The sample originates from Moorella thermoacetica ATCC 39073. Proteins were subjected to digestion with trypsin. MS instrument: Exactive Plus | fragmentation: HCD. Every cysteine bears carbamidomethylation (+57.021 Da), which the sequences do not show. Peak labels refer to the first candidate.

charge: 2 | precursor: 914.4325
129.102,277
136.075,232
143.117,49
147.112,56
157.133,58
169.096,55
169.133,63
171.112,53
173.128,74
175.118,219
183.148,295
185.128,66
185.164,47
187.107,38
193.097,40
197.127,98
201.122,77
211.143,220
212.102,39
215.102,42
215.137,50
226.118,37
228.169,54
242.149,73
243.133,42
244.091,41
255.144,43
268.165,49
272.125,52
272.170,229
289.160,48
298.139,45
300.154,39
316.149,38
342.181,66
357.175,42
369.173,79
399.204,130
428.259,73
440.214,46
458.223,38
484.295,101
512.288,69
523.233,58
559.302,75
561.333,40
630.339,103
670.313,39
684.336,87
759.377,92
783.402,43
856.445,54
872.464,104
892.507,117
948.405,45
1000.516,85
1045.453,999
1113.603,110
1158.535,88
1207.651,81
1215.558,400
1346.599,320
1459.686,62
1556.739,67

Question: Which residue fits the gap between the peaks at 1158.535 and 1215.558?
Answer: Gap 57.023: glycine (G), residue mass 57.021.

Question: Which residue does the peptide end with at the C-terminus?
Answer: It is arginine (R).

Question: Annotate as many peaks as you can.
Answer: 1045.45: y8; 1215.56: y10; 1346.60: y11; 183.15: internal-PI-CO; 136.08: immonium Y; 211.14: internal-PI; 175.12: y1; 399.20: internal-PIMG; 197.13: internal-VP; 1158.54: y9; 369.17: b4; 512.29: internal-PIMGL; 1556.74: y13; 342.18: internal-PIM; 169.13: internal-VP-CO; 1459.69: y12; 523.23: y8 2+; 171.11: internal-GL; 272.13: b3; 143.12: internal-GL-CO; 268.17: internal-GLP; 948.41: y7; 783.40: b8; 215.10: internal-DV; 670.31: b7; 187.11: internal-DV-CO

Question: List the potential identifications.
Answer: GDVPIMGLPGCVMYYR
Estimated confidence: 99%
Next best: none found

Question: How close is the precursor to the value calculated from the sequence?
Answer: Calculation gives m/z 914.4332, hence an error of -0.7 ppm.